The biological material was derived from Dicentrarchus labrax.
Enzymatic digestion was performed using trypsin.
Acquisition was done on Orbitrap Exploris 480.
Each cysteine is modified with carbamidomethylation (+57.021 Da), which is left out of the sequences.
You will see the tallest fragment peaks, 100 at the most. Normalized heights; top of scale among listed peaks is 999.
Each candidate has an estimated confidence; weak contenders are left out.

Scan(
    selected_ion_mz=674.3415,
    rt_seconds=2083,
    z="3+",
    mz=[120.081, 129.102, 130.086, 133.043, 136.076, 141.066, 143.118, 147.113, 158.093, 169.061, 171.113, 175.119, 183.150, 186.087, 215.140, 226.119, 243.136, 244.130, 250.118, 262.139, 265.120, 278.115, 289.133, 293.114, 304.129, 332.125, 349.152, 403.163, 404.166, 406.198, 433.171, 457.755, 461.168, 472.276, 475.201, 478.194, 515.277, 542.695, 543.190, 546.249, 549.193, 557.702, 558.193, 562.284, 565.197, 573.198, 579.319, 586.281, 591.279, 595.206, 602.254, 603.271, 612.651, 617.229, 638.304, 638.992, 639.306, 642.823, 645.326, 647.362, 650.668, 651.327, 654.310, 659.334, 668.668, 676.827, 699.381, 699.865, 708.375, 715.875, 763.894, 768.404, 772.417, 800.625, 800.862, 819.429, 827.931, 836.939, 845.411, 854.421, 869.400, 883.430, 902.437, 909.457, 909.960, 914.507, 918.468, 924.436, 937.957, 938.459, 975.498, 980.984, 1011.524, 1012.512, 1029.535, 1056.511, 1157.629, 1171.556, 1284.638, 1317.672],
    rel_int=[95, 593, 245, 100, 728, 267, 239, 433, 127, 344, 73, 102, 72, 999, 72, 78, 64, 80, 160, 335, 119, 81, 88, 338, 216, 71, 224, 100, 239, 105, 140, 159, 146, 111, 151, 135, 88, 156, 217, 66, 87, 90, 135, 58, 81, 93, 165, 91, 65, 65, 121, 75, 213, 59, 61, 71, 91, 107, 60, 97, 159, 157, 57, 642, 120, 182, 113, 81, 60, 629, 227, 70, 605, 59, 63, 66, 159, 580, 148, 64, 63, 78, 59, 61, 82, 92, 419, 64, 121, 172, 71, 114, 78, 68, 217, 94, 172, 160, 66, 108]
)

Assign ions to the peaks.
147.113 -> y1 +K; 262.139 -> y2 +D; 472.276 -> y4 +PI; 914.507 -> y8; 457.755 -> y8^2; 1029.535 -> y9 +D; 1157.629 -> y10 +K; 579.319 -> y10^2; 659.334 -> y11^2 +C; 715.875 -> y12^2 +L; 772.417 -> y13^2 +L; 836.939 -> y14^2 +E; 918.468 -> y15^2 +Y; 612.651 -> y15^3; 975.498 -> y16^2 +N; 650.668 -> y16^3; 186.087 -> b2 +AN; 349.152 -> b3 +Y; 478.194 -> b4 +E; 591.279 -> b5 +L; 937.957 -> b16^2; 129.102 -> y1-18; 130.086 -> y1-17; 244.130 -> y2-18; 1011.524 -> y9-18; 1012.512 -> y9-17; 827.931 -> y14-18^2; 909.960 -> y15-17^2; 169.061 -> b2-17; 332.125 -> b3-17; 461.168 -> b4-17; 158.093 -> a2; 668.668 -> precursor-17^3; 215.140 -> internal EL-28; 243.136 -> internal EL; 250.118 -> internal NY-28; 265.120 -> internal YE-28; 278.115 -> internal NY; 289.133 -> internal CK; 293.114 -> internal YE; 406.198 -> internal YEL; 133.043 -> imm C(cam); 136.076 -> imm Y; 938.459 -> b16^2 iso1

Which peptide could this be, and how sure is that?
ANYELLCKDNTRAPIDK
Certainty: 0.99
Close rivals: nothing close